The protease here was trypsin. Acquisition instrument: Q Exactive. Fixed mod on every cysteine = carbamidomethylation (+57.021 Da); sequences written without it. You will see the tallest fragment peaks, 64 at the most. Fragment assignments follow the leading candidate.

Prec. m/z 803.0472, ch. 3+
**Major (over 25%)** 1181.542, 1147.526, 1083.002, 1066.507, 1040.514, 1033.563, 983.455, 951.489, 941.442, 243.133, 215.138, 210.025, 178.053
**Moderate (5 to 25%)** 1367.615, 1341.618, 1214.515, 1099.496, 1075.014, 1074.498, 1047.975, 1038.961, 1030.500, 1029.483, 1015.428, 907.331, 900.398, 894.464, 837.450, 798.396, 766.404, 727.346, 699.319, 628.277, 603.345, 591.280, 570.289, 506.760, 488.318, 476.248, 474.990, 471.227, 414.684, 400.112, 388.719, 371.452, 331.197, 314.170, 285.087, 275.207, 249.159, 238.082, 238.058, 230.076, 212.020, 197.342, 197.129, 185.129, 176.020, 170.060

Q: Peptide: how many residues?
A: The peptide has 23 residues.

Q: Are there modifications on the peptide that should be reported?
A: No modifications to list.

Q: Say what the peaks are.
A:
243.133: b(2)+
1083.002: y(21)++
1040.514: b(11)+
215.138: a(2)+
941.442: b(10)+
1181.542: y(11)+
951.489: y(9)+
1066.507: y(10)+
1147.526: y(22)++
983.455: y(19)++
766.404: y(6)+
275.207: y(2)+
603.345: y(5)+
837.450: y(7)+
894.464: y(8)+
488.318: y(4)+
476.248: y(9)++
1074.498: y(21)-NH3++
1367.615: y(12)+
471.227: b(10)++
314.170: b(3)+
230.076: int(DN)
1341.618: b(13)+
591.280: y(11)++
1038.961: y(20)-NH3++

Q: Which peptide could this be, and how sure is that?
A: LEAQGGRGGDVWDDGGAYDNVKK, 99%

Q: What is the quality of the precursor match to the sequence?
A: Calculation gives m/z 803.0473, hence an error of -0.1 ppm.

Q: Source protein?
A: Jacalin-related lectin 35 (JAL35, O04309), residues 159 to 181; number of other genes with the same peptide: 2.

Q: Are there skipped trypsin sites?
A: 2, namely after R7 and K22.

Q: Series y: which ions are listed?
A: y2, y4, y5, y6, y7, y8, y9, y10, y11, y12, y19, y21 and y22.